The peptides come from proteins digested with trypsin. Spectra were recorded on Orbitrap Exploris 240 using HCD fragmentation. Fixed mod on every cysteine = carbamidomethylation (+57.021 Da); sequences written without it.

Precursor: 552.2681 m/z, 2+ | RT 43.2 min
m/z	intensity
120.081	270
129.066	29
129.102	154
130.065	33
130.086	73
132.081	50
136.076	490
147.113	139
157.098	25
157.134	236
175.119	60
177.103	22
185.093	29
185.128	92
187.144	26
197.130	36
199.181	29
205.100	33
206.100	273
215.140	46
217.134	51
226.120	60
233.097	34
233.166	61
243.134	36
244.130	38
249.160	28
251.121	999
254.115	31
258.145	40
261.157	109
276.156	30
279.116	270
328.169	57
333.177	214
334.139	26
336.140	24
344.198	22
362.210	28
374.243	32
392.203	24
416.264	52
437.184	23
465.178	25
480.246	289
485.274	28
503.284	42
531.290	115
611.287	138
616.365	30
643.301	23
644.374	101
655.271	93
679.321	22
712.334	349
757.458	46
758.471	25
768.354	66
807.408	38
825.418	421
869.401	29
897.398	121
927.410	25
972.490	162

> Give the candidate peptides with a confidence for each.
MFLTMFGEK
Certainty: 99%
Other possibilities: none in contention

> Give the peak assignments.
  251.121 a2
  825.418 y7
  712.334 y6
  480.246 y4
  279.116 b2
  120.081 imm F
  333.177 y3
  972.490 y8
  129.102 y1-H2O
  147.113 y1
  611.287 y5
  130.086 y1-NH3
  215.140 int LT
  258.145 y2-H2O
  807.408 y7-H2O
  197.130 int LT-H2O
  233.097 int TM
  205.100 int TM-CO
  276.156 y2
  362.210 int FLT
  187.144 int LT-CO
  334.139 int FGE
  465.178 int MFGE
  392.203 b3
  336.140 int MFG
  437.184 int TMFG
  344.198 int FLT-H2O

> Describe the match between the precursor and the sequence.
Theoretical m/z 552.2668; mass error +2.3 ppm.